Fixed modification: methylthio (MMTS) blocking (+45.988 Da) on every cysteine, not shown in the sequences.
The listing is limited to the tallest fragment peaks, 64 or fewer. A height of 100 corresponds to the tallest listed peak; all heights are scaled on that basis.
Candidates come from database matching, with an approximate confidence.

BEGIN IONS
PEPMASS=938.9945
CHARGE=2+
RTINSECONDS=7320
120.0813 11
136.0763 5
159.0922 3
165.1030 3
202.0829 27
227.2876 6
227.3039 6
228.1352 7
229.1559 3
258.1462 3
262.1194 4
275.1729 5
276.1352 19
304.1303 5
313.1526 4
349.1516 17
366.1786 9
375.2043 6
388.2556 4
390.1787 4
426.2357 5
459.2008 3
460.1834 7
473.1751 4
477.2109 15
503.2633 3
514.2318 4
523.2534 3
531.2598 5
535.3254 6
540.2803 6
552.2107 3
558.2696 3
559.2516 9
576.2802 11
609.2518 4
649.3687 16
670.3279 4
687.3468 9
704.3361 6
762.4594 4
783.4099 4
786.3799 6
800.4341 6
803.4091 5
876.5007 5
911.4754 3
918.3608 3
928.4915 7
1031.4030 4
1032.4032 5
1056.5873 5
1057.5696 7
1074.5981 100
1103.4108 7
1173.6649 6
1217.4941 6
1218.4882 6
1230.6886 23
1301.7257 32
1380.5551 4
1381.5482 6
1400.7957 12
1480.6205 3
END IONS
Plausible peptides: {"SNFQVAGVPTNINFLQK": 0.90}
PTMs: none; Elemental formula: C85H133N23O25; Calculated monoisotopic mass: 1875.9843 Da; Error: -5.2 ppm; Backbone bonds with an ion: 13 of 16; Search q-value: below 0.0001; Observed mass: 1875.974 Da; Termini: one end was not made by the enzyme; Order not shown by the fragments: S1-N2, P9-T10, Q16-K17
Ion assignments:
  120.08 immonium F
  202.08 b2
  228.14 internal QV
  258.15 y2-NH3
  262.12 internal NF
  275.17 y2
  276.14 internal FQ
  313.15 internal PTN
  349.15 b3
  375.20 internal FQV
  388.26 y3
  390.18 internal NFQ
  426.24 internal PTNI
  459.20 b4-H2O
  460.18 b4-NH3
  477.21 b4
  503.26 internal NFLQ
  535.33 y4
  540.28 internal PTNIN
  558.27 b5-H2O
  559.25 b5-NH3
  576.28 b5
  649.37 y5
  687.35 internal PTNINF
  704.34 b7
  762.46 y6
  786.38 b8-NH3
  803.41 b8
  876.50 y7
  1056.59 y9-H2O
  1057.57 y9-NH3
  1074.60 y9
  1173.66 y10
  1230.69 y11
  1301.73 y12
  1400.80 y13

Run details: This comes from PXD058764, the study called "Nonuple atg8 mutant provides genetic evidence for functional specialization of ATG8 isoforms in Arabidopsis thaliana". Source organism: Arabidopsis thaliana. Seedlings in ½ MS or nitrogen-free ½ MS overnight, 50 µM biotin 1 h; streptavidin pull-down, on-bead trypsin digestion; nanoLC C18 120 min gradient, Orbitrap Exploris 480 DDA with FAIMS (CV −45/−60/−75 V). Sample details: strain: Col-0; material: seedlings, 7-day-old; extract: streptavidin pull-down of biotinylated proteins, on-bead trypsin digest. Proteins were digested with trypsin. Fragment spectra were generated by HCD and measured on Orbitrap Exploris 480.